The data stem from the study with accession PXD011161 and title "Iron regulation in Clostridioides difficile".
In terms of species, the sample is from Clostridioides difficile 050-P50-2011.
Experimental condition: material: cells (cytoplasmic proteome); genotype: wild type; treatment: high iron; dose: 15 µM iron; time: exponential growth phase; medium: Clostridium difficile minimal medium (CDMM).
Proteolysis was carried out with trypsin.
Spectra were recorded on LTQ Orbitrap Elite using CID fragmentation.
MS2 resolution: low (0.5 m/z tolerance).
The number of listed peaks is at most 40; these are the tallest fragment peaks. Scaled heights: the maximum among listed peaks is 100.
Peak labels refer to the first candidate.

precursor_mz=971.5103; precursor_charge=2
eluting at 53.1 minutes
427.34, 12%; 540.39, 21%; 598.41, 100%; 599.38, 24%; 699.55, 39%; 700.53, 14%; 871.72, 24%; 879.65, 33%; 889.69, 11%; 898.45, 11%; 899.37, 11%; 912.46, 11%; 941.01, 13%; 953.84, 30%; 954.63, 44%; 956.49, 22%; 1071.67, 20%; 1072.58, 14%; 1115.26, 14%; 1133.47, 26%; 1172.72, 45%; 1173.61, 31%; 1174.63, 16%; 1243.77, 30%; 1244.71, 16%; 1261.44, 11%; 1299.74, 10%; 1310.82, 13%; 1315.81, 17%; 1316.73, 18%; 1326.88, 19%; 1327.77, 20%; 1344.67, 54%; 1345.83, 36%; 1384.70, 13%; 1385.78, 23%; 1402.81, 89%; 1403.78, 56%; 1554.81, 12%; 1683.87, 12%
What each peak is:
  598.41 y5
  699.55 y6
  956.49 y8
  1071.67 y9
  1172.72 y10
  1315.81 y11
  1402.81 y12
  879.65 y15(2+)
  427.34 b4
  540.39 b5
  1243.77 b11
  1344.67 b12
  1554.81 b14
  1384.70 y12-H2O
  1385.78 y12-NH3
  1327.77 b12-NH3
  1316.73 a12
  599.38 y5 M+1
  700.53 y6 M+1
  1072.58 y9 M+1
  1173.61 y10 M+1
  1244.71 b11 M+1
  1345.83 b12 M+1
  1403.78 y12 M+1
Likeliest peptide: IAQNLSE(+14.02)TDEQTPLQIK
Estimated probability: 90%
PTMs: methylation on E7
Elemental formula: C83H140N22O31
Bond coverage: 10 of 16
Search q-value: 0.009
Neutral mass: 1941.006 Da